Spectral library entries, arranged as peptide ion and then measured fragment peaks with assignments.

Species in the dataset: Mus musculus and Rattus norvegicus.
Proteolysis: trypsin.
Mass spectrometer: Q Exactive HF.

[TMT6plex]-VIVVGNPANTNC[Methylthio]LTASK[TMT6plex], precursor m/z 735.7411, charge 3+
141.101	100 internal-PA-CO
153.065	16
155.081	17
169.096	88 internal-PA
172.070	34 internal-GN
173.148	15
181.060	41
185.164	14 internal-IV-CO
186.152	19
188.102	13 internal-NT-CO
188.158	19
195.075	14
198.086	65 internal-NT-H2O
199.070	18
213.158	14 internal-IV
216.096	154 internal-NT
221.090	36
229.165	40
230.169	730 cleaved tag
235.092	46
238.117	20
249.085	13
264.045	21 internal-NC[Methylthio]
267.106	33
271.138	56 internal-VGN
283.138	177 internal-NPA
285.117	22
287.189	13
301.241	299 a1
309.189	13 y4-H2O++
312.129	14
320.730	13
328.252	20
329.236	683 b1
349.241	47
358.263	14 y1-H2O
365.093	49 internal-TNC[Methylthio]
366.175	38
376.273	277 y1
384.185	21 internal-PANT
386.257	41
406.262	23
414.325	94 a2
442.319	770 b2
454.789	109
463.191	14
463.305	646 y2
467.797	17
479.133	21 internal-NTNC[Methylthio]
481.793	87
490.308	38
498.228	17 internal-PANTN
499.341	54
513.392	90 a3
533.340	12
534.341	485 y3
538.817	40
540.384	20
541.387	800 b3
547.330	16
575.847	14
588.848	59
597.853	105
612.462	18 a4
617.378	18 y4-H2O
629.212	14
630.199	15
635.388	704 y4
640.455	385 b4
646.363	35
646.409	40
647.223	23 internal-PANTNC[Methylthio]
689.835	16
697.476	393 b5
697.855	15
698.353	22
712.352	21
720.858	67
729.370	145
730.462	15 y5-H2O
748.472	265 y5
766.498	74
783.524	179 a6
809.467	14
810.519	22
811.518	999 b6
827.924	16
866.498	28
897.467	163 y6
908.574	13 b7
962.585	13 b8-NH3
979.610	215 b8
1011.511	101 y7
1066.649	14
1093.652	76 b9
1095.541	15
1112.559	76 y8
1208.591	16 y9-H2O
1209.579	42 y9-NH3
1226.602	68 y9
Match confidence: 99%

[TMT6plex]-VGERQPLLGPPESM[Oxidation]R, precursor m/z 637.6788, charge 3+
110.071	11
112.086	39 R-NH3 immonium
115.086	39
116.070	28
120.080	107
136.075	30
155.081	45
157.107	10 y1-H2O
158.091	45 y1-NH3
171.075	17
174.065	18
175.118	96 y1
176.158	19
183.148	37
186.152	11
187.070	12
188.159	33
195.112	19
199.106	28
209.091	10
211.142	11
219.148	69
227.101	35
228.133	11
230.112	11
230.169	268 cleaved tag
241.080	36
244.091	24
246.155	41
247.142	10
258.107	38
301.204	11
301.242	35 a1
322.205	10
329.236	42 b1
336.203	59 b4++
345.186	40 y3-CH4SO
349.242	10
354.139	11
355.122	29
372.149	12
375.200	31
376.273	113
386.234	26
386.257	32 b2
391.719	29 b5-NH3++
400.232	46 b5++
447.310	11
472.323	24
473.325	392
487.305	28 a3
491.303	44
505.301	29 b7++
515.300	44 b3
532.325	22
544.362	131
547.846	11
554.350	11
561.843	27 b8++
571.279	21 y5-CH4SO
573.325	10
575.368	26
590.351	61 b9++
602.333	11
605.321	21
610.341	35
616.011	46
616.346	999 prec-CH4SO+++
629.379	22
631.676	20 prec-H2O+++
654.375	33 b4-NH3
657.446	26
666.869	11
668.332	27 y6-CH4SO
671.397	32 b4
677.317	21
708.926	19
712.345	26
725.352	56 y7-CH4SO
737.933	11
751.923	61 b12++
759.902	23
771.487	44
782.430	81 b5-NH3
789.351	20 y7
795.441	29 b13++
838.435	27 y8-CH4SO
845.456	53
877.451	18
900.532	41
1048.574	44 y10-CH4SO
Match confidence: 99%

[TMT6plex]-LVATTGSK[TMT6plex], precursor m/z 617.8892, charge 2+
110.071	64
120.080	37
136.075	33
147.112	34
158.091	16
158.129	12
167.081	11
173.091	13
173.149	42
175.118	68
175.155	15
176.159	35
185.091	12
186.152	74
188.158	91
195.075	10
213.085	15
229.166	44
229.185	14
230.169	999 cleaved tag
240.132	11
246.180	12
247.195	10
301.242	11
313.242	10
315.257	184 a1
329.237	19
331.214	13
342.268	18
343.252	330 b1
344.211	34
359.203	13
376.273	111 y1
414.325	53 a2
415.189	15
428.223	14
430.258	43
442.320	165 b2
446.239	14
458.253	85
463.305	36 y2
485.365	12 a3
513.357	78 b3
520.327	78 y3
529.326	13
545.310	13
553.805	60
557.322	35
578.294	12
585.806	39
590.693	16
591.028	13
595.877	35
596.679	16
599.375	15
602.108	12
608.882	46 prec-H2O++
609.349	12
609.867	11
611.362	15
613.623	15
614.403	42 b4
621.376	64 y4
658.369	33
671.388	13
703.394	11
715.451	32 b5
722.419	71 y5
771.429	41
791.909	13
793.457	159 y6
808.438	11
815.954	13
841.054	15
847.010	13
892.525	99 y7
1005.613	35
1076.652	81
1077.644	134
1080.651	76
Match confidence: 99%

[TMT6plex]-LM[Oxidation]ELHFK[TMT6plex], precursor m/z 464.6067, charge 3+
110.071	999 H immonium
112.086	58
115.086	28
116.070	21
120.076	19
120.080	390 F immonium
136.075	57
141.101	21
142.085	16
158.091	30
166.060	18
173.149	29
175.118	135
176.158	26
183.148	17
186.123	27
186.152	65
188.158	103
193.638	58
197.127	22
201.122	25
215.138	19
215.159	29
217.132	26
225.041	48
230.169	984 cleaved tag
234.122	22
247.195	50
251.149	25 internal-LH
257.138	47 internal-HF-CO
273.211	51
285.132	24 internal-HF
289.160	20
299.060	20
301.205	22
313.242	18
315.257	161 a1
317.200	27
323.711	90
330.703	256 y3++
331.252	28
337.720	21
341.246	22
343.252	310 b1
360.027	23
360.154	47
361.025	92
369.241	135
373.237	29
376.273	603 y1
387.245	25 y4++
403.240	51
408.729	211
412.237	20
412.284	76
414.593	25
415.578	25
421.241	70
426.290	200 b2-CH4SO
433.293	24
435.239	22 b5++
437.269	40
440.279	181
443.274	260 prec-CH4SO+++
443.608	295 prec-CH4SO+++ isotope
447.342	20
458.281	17
461.767	18
462.266	22
473.326	21
485.247	17
489.357	19
490.286	86 b2
498.939	174
518.310	27
518.811	76
522.340	25
523.341	845 y2
527.337	107
539.307	26
541.301	23
555.330	411 b3-CH4SO
559.975	19
565.270	18
565.315	25
565.986	26
571.346	23
575.820	18
576.320	24
586.339	25
591.334	55 a3
603.827	51
619.328	249 b3
640.421	59
660.400	166 y3
668.414	296 b4-CH4SO
715.096	17
732.412	160 b4
799.428	23
1023.538	19
Match confidence: 99%

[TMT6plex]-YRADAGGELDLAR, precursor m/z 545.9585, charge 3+
110.071	256
112.086	176 R-NH3 immonium
114.066	67
115.086	128
116.070	137
120.080	155
136.075	189 Y immonium
141.101	40
155.117	33
157.132	49 internal-LA-CO
158.092	252 y1-NH3
159.076	24 internal-AD-CO
159.091	64
171.075	31
175.118	705 y1
183.112	30
185.091	39
185.127	45 internal-LA
186.153	29
187.070	33 internal-AD
187.107	38
188.159	114
197.128	26
201.122	127 internal-LD-CO
211.118	28
229.117	114 internal-LD
229.128	112 y2-NH3
230.169	999 cleaved tag
232.139	33
246.154	60 y2
275.168	35 b2++
287.190	36
317.200	39
332.208	68
342.214	43 y3-NH3
344.212	45
345.196	45
359.238	749 y3
368.201	702 b4++
376.274	430
393.231	44 b1
410.257	47
457.238	56 y4-NH3
473.328	48
474.264	151 y4
487.307	47
489.356	104
494.867	46
511.263	148
525.263	181 b8++
532.302	152 b2-NH3
581.801	60 b9++
587.348	59 y5
590.809	116
639.317	785 b10++
689.358	50
689.435	55
695.856	59 b11++
717.377	50 b4-H2O
718.368	279 b4-NH3
731.379	116 b12++
738.447	49
738.954	52
739.870	44
741.373	113
901.472	237 y9
1088.903	43
1119.483	44
1120.498	53
Match confidence: 99%

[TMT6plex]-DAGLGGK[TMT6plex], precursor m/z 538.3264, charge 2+
136.075	89
147.524	34
162.085	39
173.148	79
186.152	62
188.159	51
193.909	39
230.158	60
230.169	999 cleaved tag
251.234	44
261.155	46
273.211	209
345.195	599 b1
376.274	167 y1
388.237	224 a2
416.232	320 b2
433.295	81 y2
473.254	309 b3
490.315	328 y3
529.319	104 prec-H2O++
558.343	86 a4
586.337	164 b4
660.419	231 y5
731.457	269 y6
846.483	99
917.524	361
918.522	517
921.528	417
Match confidence: 99%